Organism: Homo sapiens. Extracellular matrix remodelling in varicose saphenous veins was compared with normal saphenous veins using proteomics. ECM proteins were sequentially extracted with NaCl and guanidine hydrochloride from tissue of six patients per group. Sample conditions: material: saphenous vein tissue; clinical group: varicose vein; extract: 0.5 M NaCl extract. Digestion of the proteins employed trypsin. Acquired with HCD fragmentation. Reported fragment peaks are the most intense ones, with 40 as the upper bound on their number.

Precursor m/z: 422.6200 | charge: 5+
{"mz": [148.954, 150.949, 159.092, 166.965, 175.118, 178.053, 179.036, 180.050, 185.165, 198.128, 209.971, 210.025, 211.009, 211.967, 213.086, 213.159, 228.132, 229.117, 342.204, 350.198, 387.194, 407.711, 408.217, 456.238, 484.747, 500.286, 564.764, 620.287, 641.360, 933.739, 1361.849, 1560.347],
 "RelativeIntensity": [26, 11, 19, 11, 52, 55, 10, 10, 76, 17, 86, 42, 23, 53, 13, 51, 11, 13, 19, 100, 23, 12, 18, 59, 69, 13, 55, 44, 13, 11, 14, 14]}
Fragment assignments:
350.198	y6++
185.165	a2
484.747	y9++
456.238	y8++
564.764	y10++
175.118	y1
213.159	b2
387.194	y3
159.092	imm. W
342.204	b3
213.086	internal PD
641.360	b5
229.117	internal VE
407.711	y7++
228.132	internal VQ
Match: LVEWIIVQC(cam)GPDVGRPDR (confidence 90%)
Mods: carbamidomethylation on C9
Theoretical neutral mass: 2108.0837 Da
Precursor error: -9.5 ppm
Intensity explained: 56%
Bond coverage: 10 of 17
Precursor neutral mass: 2108.064 Da
Residues whose order the peaks leave open: L1-V2, W4-I5, I6-Q8, V13-R15, P16-D17